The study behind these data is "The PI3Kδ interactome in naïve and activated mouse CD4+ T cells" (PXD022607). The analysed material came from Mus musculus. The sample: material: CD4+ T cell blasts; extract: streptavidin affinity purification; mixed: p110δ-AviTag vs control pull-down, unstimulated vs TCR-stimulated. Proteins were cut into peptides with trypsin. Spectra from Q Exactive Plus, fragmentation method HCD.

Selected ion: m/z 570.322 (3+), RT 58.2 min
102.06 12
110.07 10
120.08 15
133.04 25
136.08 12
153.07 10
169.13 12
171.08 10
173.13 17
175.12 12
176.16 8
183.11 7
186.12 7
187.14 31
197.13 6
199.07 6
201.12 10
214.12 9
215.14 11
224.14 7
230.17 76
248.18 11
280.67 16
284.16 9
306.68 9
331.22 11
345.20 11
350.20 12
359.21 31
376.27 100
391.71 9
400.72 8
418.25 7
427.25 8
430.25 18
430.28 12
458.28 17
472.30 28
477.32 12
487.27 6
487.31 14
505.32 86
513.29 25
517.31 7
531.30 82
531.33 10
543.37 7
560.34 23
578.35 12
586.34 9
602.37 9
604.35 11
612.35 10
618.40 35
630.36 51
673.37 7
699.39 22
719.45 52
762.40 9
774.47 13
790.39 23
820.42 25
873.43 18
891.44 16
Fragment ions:
- 376.27: y(1)+
- 505.32: y(2)+
- 531.30: b(3)+
- 230.17: whole tag
- 719.45: y(4)+
- 630.36: b(4)+
- 618.40: y(3)+
- 187.14: TL-CO internal
- 359.21: b(1)+
- 133.04: imm. C(cam)
- 513.29: b(3)-H2O+
- 790.39: b(5)+
- 873.43: b(6)-H2O+
- 430.25: b(2)+
- 173.13: TV-CO internal
- 891.44: b(6)+
- 487.31: y(2)-H2O+
- 102.06: imm. E
- 331.22: a(1)+
- 215.14: TL internal
- 612.35: b(4)-H2O+
- 201.12: TV internal
- 602.37: a(4)+
- 762.40: a(5)+
- 183.11: TV-H2O internal
- 197.13: TL-H2O internal
Best candidate: (tmt)-EATVC(cam)TVTLEK(tmt) [99%]
Molecular formula: C68[13C]8H131N15[15N]2O24S | Matched intensity: 64% | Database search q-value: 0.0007 | Neutral mass: 1707.944 Da